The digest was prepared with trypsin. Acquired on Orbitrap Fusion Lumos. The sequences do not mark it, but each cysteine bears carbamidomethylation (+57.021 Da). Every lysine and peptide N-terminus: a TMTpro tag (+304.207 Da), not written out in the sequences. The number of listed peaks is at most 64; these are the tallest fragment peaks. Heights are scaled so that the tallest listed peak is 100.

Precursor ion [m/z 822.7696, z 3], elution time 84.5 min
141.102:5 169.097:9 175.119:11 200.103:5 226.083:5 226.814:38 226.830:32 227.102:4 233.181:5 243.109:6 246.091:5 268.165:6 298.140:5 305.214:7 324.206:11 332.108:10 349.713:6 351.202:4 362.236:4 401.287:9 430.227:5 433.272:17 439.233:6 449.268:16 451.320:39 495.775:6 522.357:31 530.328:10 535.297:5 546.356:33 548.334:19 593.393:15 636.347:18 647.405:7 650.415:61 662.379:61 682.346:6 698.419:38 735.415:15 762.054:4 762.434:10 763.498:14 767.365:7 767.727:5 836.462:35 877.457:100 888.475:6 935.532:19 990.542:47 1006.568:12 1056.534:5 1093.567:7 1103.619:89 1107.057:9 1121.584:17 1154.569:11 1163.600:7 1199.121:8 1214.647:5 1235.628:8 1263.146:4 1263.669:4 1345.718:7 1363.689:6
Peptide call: QITDDLMNQPAVTVTNFVR
ID confidence: 99%
Other possibilities: -
Modified residues: only the fixed ones; Elemental formula: C101[13C]7H177N27[15N]2O34S; Calculated mass: 2465.2909 Da; Matched intensity: 49%; Cleavages seen: 16 of 18; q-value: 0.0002
Assigned peaks:
internal PA-CO	141.102
internal PA	169.097
y1+	175.119
internal NQ	243.109
internal MN	246.091
internal PAV	268.165
cleaved tag	305.214
internal TDD	332.108
b1+	433.272
y4+	535.297
b2+	546.356
y5+	636.347
b3+	647.405
y6+	735.415
b4+	762.434
y7+	836.462
b5+	877.457
y8+	935.532
b6+	990.542
y9+	1006.568
y10+	1103.619
b7+	1121.584
y11-NH3+	1214.647
b8+	1235.628
y12+	1345.718
b9+	1363.689